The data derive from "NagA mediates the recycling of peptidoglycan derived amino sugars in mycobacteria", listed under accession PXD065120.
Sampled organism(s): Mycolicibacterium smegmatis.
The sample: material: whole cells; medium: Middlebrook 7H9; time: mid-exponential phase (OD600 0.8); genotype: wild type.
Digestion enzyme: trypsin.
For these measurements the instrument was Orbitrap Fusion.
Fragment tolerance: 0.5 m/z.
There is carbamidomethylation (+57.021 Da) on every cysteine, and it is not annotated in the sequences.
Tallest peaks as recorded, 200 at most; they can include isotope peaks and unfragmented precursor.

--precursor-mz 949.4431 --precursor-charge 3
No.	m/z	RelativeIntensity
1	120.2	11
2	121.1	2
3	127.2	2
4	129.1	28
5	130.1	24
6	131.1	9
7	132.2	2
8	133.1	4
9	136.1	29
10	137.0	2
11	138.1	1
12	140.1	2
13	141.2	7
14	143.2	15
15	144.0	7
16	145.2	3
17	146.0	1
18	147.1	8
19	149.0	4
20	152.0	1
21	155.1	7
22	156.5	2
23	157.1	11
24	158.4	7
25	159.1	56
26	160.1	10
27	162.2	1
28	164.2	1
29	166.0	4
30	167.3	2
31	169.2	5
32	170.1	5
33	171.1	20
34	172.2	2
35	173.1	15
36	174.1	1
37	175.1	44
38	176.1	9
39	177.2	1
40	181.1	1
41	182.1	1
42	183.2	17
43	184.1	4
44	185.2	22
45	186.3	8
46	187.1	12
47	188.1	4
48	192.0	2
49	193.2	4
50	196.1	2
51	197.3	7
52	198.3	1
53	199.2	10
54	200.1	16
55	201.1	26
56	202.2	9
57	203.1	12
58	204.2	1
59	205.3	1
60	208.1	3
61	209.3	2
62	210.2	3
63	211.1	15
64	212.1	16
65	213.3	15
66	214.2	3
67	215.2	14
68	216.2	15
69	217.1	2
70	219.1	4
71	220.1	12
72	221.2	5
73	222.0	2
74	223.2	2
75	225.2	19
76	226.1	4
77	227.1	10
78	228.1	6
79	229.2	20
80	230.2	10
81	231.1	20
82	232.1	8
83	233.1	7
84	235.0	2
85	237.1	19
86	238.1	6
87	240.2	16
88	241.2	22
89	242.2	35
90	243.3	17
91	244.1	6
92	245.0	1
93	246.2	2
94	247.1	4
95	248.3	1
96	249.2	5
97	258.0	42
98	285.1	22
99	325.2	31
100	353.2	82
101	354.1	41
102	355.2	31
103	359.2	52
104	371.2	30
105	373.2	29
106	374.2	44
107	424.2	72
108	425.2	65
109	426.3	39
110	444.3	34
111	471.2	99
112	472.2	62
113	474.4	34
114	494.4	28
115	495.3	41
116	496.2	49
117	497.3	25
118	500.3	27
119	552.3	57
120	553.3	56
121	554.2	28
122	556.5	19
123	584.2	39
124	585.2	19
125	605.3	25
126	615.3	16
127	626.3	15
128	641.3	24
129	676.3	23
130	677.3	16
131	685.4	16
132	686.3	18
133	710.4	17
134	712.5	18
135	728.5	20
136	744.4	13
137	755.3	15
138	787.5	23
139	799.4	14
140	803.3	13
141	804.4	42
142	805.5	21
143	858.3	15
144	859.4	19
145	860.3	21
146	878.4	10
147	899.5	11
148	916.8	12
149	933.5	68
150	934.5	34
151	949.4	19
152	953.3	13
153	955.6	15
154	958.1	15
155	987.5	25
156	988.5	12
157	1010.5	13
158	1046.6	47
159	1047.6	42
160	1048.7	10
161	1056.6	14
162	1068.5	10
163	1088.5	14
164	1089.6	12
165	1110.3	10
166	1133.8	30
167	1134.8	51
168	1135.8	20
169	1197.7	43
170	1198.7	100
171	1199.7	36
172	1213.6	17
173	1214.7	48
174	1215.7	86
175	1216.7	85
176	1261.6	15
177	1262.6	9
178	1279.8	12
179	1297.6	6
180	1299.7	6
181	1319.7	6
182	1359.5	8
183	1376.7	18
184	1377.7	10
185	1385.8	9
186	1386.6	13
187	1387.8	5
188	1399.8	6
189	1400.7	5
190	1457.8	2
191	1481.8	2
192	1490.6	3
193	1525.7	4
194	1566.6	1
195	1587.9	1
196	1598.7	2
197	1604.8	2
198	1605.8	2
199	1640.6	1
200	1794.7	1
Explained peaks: 175.1 [y1 +R]; 359.2 [y3 +AL]; 474.4 [y4 +D]; 605.3 [y5 +M]; 676.3 [y6 +A]; 804.4 [y7 +Q]; 933.5 [y8 +E]; 1046.6 [y9 +L]; 1261.6 [y11 +SQ]; 1376.7 [y12 +D]; 1604.8 [y14 +DI]; 242.2 [b2 +LQ]; 371.2 [b3 +E]; 500.3 [b4 +E]; 728.5 [b6 +LD]; 799.4 [b7 +A]; 1056.6 [b10 +ADA]; 157.1 [y1-18]; 225.2 [b2-17]; 353.2 [b3-18]; 710.4 [b6-18]; 159.1 [immonium W]; 805.5 [y7 M+1]; 934.5 [y8 M+1]; 1262.6 [y11 M+1]; 1377.7 [y12 M+1]; 1605.8 [y14 M+1]
Candidates, best first: {"LQEELDAADAWDIDSQLEQAMDALR": "very strong, 99%"}
Monoisotopic mass: 2845.3076 Da; Precursor mass error: -0.1 ppm; Bonds covered: 17 of 24; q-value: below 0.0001; Precursor neutral mass: 2845.307 Da